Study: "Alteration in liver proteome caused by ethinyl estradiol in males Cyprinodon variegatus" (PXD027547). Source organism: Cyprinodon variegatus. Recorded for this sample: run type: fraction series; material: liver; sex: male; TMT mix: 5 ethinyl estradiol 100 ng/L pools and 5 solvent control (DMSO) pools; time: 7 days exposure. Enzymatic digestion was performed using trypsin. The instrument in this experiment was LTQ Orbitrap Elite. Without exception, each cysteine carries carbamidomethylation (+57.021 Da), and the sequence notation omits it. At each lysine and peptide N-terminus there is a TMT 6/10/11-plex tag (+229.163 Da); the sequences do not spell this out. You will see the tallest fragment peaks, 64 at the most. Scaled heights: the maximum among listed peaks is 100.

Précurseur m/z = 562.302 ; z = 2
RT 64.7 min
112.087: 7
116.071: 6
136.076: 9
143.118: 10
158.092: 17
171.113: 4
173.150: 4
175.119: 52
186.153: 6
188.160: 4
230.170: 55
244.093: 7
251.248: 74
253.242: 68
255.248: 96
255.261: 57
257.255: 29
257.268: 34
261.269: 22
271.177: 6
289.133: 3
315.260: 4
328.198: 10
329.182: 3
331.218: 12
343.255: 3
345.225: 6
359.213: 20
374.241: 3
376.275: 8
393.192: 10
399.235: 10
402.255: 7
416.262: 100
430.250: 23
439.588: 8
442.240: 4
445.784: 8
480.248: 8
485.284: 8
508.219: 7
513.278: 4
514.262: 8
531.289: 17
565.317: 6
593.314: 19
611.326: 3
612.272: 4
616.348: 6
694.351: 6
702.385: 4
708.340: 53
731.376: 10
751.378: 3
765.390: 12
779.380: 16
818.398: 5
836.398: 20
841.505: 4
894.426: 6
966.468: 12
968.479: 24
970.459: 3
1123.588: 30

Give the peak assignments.
175.119  y1
345.225  y3
416.262  y4
531.289  y5
694.351  y6
765.390  y7
359.213  b1
430.250  b2
593.314  b3
708.340  b4
779.380  b5
836.398  b6
158.092  y1-NH3
271.177  y2-NH3
328.198  y3-NH3
399.235  y4-NH3
514.262  y5-NH3
331.218  a1
402.255  a2
565.317  a3
751.378  a5
1123.588  parent
244.093  int. N[Deamidated]AG
112.087  Imm-R-NH3
136.076  Imm-Y
230.170  tag ion

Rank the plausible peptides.
1. EAYN[Deamidated]AGIR (prob. 99%)

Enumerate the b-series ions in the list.
b1, b2, b3, b4, b5 and b6.

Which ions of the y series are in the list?
y1, y3, y4, y5, y6 and y7.